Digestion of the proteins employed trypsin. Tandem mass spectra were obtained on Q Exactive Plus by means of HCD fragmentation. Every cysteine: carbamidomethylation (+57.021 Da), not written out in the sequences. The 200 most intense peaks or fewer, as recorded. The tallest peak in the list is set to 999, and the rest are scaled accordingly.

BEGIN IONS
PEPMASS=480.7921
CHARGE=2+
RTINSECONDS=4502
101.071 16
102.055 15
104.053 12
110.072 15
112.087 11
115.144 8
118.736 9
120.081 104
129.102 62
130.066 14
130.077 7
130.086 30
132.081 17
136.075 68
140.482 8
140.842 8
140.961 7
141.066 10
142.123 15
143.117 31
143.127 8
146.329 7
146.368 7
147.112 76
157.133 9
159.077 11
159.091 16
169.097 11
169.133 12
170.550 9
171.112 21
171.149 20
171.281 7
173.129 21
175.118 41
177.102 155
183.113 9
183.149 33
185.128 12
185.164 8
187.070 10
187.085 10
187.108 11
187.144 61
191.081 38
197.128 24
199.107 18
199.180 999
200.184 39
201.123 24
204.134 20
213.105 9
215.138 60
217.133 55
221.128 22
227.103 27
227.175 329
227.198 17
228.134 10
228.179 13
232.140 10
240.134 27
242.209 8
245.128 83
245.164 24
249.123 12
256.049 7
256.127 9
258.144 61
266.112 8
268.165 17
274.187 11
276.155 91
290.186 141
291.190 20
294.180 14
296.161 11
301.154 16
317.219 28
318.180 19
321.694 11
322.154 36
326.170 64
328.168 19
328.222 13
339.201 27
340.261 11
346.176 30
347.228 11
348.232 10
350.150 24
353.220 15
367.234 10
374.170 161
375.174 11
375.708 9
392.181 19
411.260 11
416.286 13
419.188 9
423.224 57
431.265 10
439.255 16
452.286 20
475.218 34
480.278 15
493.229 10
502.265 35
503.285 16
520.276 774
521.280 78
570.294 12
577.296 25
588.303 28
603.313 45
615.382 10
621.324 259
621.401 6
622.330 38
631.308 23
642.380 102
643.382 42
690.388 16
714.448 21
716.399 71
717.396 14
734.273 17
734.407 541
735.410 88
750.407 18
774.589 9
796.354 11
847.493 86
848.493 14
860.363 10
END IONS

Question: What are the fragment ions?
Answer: immonium E (102.06), immonium F (120.08), y1-H2O (129.10), y1-NH3 (130.09), y1 (147.11), internal TP-CO (171.11), internal IT-CO (187.14), internal IT-H2O (197.13), internal TP (199.11), a2 (199.18), a2 isotope (200.18), internal IT (215.14), internal PF-CO (217.13), b2 (227.18), b2 isotope (228.18), internal PF (245.13), y2-H2O (258.14), y2 (276.16), internal TPF-H2O (328.17), internal IIT (328.22), b3 (340.26), internal TPF (346.18), internal PFE (374.17), internal PFE isotope (375.17), y3 (423.22), internal TPFE (475.22), y4-H2O (502.27), y4 (520.28), y4 isotope (521.28), y5-H2O (603.31), y5 (621.32), y5 isotope (622.33), y6-H2O (716.40), y6-H2O isotope (717.40), y6 (734.41), y6 isotope (735.41), y7 (847.49), y7 isotope (848.49)

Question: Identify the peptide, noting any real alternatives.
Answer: LIITPFEK
ID confidence: 99%

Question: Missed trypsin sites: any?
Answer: Count: 0.